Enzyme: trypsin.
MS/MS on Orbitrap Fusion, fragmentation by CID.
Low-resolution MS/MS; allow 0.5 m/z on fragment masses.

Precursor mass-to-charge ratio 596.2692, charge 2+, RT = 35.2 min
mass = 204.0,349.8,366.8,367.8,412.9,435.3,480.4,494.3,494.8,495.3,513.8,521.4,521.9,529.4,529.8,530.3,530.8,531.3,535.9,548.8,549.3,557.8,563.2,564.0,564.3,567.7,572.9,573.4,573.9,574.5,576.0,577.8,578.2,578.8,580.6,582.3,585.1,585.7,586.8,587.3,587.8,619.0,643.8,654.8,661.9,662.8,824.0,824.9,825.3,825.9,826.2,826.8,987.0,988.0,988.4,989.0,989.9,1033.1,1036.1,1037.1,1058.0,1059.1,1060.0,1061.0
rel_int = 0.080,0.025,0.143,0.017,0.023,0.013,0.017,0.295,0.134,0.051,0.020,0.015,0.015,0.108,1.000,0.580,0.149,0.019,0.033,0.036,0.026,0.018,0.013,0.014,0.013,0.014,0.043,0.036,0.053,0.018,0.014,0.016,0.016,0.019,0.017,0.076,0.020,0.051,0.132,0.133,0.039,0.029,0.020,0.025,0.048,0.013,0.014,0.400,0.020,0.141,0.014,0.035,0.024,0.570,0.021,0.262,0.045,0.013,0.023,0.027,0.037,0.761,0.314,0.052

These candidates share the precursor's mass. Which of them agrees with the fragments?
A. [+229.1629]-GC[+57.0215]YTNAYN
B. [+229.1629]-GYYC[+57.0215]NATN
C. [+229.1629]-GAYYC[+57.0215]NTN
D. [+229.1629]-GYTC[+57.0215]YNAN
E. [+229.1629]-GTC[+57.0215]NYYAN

E. How many b and y ions does each candidate match? 4 for A, 2 for B, 2 for C, 3 for D and 8 for E.

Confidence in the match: 0.90
Ions assigned:
- 204.0: y2
- 349.8: y3-NH3
- 366.8: y3
- 367.8: y3 isotope
- 529.8: y4
- 586.8: precursor-H2O++
- 661.9: b4
- 662.8: b4 isotope
- 824.9: b5
- 988.0: b6
- 1059.1: b7
- 1060.0: b7 isotope